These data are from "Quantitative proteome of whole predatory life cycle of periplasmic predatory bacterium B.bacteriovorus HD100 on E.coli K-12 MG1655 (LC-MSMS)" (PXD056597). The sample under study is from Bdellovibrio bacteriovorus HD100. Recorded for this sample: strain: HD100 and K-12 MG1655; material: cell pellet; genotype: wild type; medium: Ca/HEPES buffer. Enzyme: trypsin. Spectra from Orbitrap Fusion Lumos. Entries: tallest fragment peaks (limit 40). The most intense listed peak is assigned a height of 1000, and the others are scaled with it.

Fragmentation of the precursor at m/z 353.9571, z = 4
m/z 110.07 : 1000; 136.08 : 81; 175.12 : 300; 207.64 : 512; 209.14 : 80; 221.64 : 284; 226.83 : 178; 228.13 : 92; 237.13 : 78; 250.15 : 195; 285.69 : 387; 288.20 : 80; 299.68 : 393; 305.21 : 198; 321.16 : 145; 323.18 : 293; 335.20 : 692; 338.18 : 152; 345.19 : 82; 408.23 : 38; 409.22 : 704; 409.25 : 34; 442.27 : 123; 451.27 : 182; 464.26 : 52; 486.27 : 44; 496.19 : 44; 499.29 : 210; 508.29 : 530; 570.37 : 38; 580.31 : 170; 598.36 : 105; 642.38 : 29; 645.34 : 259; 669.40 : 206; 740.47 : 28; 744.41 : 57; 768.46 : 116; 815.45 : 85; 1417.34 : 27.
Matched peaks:
  110.07 imm(H)
  136.08 imm(Y)
  175.12 y1
  209.14 internal-VH-CO
  221.64 b1++
  228.13 internal-GVA
  237.13 internal-VH
  250.15 b2++
  299.68 b3++
  305.21 intact tag
  321.16 y2-NH3
  323.18 y5++
  335.20 b4++
  338.18 y2
  408.23 y7++
  409.22 y3
  442.27 b1
  486.27 y9++
  499.29 b2
  508.29 y4
  570.37 a3
  598.36 b3
  645.34 y5
  669.40 b4
  740.47 a5
  744.41 y6
  768.46 b5
  815.45 y7
Candidates: {"[TMTpro]-HGVAVHVAYR": 0.99}
Modifications: a TMTpro tag on the N-terminus; Intensity explained: 79%; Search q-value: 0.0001; Protein: Adenine deaminase (ade, Q6MJY0); Location: 307-316; Species: Bdellovibrio bacteriovorus; Observed mass: 1411.799 Da; Stretches of unproven order: none